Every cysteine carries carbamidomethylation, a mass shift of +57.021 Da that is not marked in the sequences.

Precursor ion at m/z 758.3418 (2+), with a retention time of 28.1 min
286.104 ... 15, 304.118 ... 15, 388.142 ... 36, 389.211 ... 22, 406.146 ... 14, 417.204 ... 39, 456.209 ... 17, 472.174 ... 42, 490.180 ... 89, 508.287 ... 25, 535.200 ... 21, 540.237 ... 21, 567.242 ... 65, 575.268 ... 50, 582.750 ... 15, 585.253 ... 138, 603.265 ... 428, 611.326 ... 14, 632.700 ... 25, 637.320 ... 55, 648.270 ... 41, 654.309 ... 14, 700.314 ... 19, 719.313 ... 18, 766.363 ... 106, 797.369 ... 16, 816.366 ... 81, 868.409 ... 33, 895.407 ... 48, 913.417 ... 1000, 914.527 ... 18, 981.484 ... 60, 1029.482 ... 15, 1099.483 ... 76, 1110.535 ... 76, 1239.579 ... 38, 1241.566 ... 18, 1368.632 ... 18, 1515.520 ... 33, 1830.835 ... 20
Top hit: SSEIGEPPALEEEE
How sure: confident
Mods: none; Calculated monoisotopic mass: 1514.6624 Da; Precursor mass error: +4.4 ppm; Share of listed intensity explained: 81%; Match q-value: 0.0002; Precursor neutral mass: 1514.669 Da
Peak assignments:
| m/z | ion |
|---|---|
| 406.146 | y3 |
| 648.270 | y5 |
| 719.313 | y6 |
| 816.366 | y7 |
| 913.417 | y8 |
| 1099.483 | y10 |
| 304.118 | b3 |
| 417.204 | b4 |
| 603.265 | b6 |
| 700.314 | b7 |
| 797.369 | b8 |
| 868.409 | b9 |
| 981.484 | b10 |
| 1110.535 | b11 |
| 1239.579 | b12 |
| 1368.632 | b13 |
| 388.142 | y3-H2O |
| 895.407 | y8-H2O |
| 286.104 | b3-H2O |
| 456.209 | b5-H2O |
| 585.253 | b6-H2O |
| 575.268 | a6 |
| 637.320 | internal-PPALEE |

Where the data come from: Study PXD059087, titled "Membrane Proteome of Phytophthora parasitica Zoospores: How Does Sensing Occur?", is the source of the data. The sample is from Phytophthora nicotianae. The sample: material: zoospore flagella membrane fraction; time: zoospore stage; medium: V8 liquid medium, then 2% water agar for 7 days, zoospores released in water; extract: membrane-enriched (Mem-PER), SDS-PAGE gel band in-gel tryptic digest. The digest was prepared with trypsin. The peptides were measured on timsTOF Pro.